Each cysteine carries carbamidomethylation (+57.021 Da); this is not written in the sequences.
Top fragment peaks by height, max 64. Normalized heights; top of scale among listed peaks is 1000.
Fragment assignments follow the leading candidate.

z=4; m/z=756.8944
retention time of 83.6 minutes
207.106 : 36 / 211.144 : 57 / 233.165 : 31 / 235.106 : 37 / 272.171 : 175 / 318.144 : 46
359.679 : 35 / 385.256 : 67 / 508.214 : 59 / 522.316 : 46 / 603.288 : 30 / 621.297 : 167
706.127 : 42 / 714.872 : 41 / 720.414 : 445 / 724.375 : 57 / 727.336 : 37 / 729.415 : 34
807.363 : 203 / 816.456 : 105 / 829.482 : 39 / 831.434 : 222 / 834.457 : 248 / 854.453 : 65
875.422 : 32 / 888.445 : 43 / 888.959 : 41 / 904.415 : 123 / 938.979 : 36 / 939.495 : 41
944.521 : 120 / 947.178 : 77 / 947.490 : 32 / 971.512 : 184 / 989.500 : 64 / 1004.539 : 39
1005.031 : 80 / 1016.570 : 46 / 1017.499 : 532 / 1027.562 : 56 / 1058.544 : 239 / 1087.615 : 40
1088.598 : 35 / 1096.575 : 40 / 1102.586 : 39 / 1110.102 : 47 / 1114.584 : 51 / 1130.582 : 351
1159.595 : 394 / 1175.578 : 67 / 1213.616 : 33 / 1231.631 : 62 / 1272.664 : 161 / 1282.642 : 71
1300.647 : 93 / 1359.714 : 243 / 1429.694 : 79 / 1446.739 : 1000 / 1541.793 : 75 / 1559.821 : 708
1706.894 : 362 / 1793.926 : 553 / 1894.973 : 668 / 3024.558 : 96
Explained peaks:
y_2 +PR 272.171
y_3 +L 385.256
y_4 +H 522.316
y_6 +PT 720.414
y_7 +N 834.457
y_8 +H 971.512
y_9 +S 1058.544
y_10 +T 1159.595
y_12 +SI 1359.714
y_13 +S 1446.739
y_14 +L 1559.821
y_15 +F 1706.894
y_16 +S 1793.926
y_17 +T 1894.973
y_18^2+ +L 1004.539
b_8 807.363
b_9 +P 904.415
b_10 +L 1017.499
b_11 +L 1130.582
b_12 +T 1231.631
y_13-18^2+ 714.872
y_16-17^2+ 888.959
y_17-18^2+ 938.979
b_12-18 1213.616
b_13-18 1300.647
a_10 989.500
a_11 1102.586
precursor 3024.558
internal-LP 211.144
internal-SF 235.106
internal-PGTHD 508.214
internal-PGTHDL 621.297
Assignment: GEPGTHDLPLLTSFLSSITSHNPTHLPR (0.99)
Elemental formula: C134H210N38O42
Mass error: +0.7 ppm
From protein: SRP54-type proteins GTP-binding domain-containing protein (SMACR_09270, A0A8S8ZII5)
Location: 122-149
Residues the ladder does not order: G1-L8, S17-I18, P23-T24, P27-R28

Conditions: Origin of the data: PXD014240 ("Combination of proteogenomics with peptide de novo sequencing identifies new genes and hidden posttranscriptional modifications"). The sample derives from Sordaria macrospora. Sample details: strain: R19027 (wild type); genotype: wild type; genome: PRJNA391581; material: mycelium; time: 7 days; medium: BMM liquid medium; method: trypsin digestion, pH 8. Digested with trypsin.